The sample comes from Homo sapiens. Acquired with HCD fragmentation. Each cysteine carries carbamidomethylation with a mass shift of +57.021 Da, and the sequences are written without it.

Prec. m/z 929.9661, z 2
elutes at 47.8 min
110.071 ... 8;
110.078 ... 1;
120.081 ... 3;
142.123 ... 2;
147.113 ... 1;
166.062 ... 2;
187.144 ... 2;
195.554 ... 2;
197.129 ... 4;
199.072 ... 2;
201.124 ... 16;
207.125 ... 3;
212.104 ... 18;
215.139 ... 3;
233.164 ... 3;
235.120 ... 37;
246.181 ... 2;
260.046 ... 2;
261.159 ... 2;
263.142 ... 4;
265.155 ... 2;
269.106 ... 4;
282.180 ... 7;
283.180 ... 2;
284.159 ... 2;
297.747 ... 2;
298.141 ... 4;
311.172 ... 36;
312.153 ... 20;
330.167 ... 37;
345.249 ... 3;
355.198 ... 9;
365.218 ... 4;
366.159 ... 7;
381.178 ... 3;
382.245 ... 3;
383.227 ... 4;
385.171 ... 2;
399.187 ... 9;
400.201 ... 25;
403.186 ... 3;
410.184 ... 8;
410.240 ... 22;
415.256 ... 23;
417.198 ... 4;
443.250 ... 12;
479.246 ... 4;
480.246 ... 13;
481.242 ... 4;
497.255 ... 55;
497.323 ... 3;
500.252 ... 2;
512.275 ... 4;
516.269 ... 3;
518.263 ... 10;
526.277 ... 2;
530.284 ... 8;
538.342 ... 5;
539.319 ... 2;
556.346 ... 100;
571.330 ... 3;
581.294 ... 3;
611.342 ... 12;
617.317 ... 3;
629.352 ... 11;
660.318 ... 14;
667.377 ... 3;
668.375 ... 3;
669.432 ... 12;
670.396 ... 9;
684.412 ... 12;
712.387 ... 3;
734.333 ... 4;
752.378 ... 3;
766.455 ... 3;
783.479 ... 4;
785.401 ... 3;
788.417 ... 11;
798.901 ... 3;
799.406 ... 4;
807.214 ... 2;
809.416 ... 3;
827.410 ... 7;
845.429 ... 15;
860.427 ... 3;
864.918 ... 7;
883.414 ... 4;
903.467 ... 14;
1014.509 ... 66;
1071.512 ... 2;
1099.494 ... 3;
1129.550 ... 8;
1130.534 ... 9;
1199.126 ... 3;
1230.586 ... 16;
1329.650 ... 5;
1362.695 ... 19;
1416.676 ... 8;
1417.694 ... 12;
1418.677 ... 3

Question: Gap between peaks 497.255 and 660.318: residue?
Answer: The gap amounts to 163.063; the matching residue is tyrosine (Y) at residue mass 163.063.

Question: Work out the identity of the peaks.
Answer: y2+ +ML = 263.142, y3+ +H = 400.201, y4+ +P = 497.255, y5+ +Y = 660.318, y6+ +K = 788.417, y8+ +PE = 1014.509, y9+ +D = 1129.550, y10+ +T = 1230.586, y11+ +V = 1329.650, y12+ +S = 1416.676, b2+ +LT = 215.139, b3+ +D = 330.167, b4+ +I = 443.250, b5+ +S = 530.284, b6+ +V = 629.352, b8+ +TD = 845.429, b10+ +PE = 1071.512, b12+ +KY = 1362.695, b14++ +PH = 798.901, y4-H2O+ = 479.246, y15-NH3++ = 864.918, b2-H2O+ = 197.129, b3-H2O+ = 312.153, b5-H2O+ = 512.275, b6-H2O+ = 611.342, b7-H2O+ = 712.387, b8-H2O+ = 827.410, a2+ = 187.144, a4+ = 415.256, int. IS = 201.124, int. PH-CO = 207.125, int. PH = 235.120, int. HM = 269.106, int. PEK = 355.198, int. PHM = 366.159, int. SVTD = 403.186, int. TDIS = 417.198, int. PEKY = 518.263, int. KYPH = 526.277, int. PEKYPH = 752.378, imm H = 110.071, b14++ isotope = 799.406

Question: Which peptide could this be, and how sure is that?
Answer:
- LTDISVTDPEKYPHML - almost certain, 99%

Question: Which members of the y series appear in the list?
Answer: y2, y3, y4, y5, y6, y8, y9, y10, y11 and y12.

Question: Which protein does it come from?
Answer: U6 snRNA-associated Sm-like protein LSm2 (LSM2, Q9Y333), residues 40 to 55.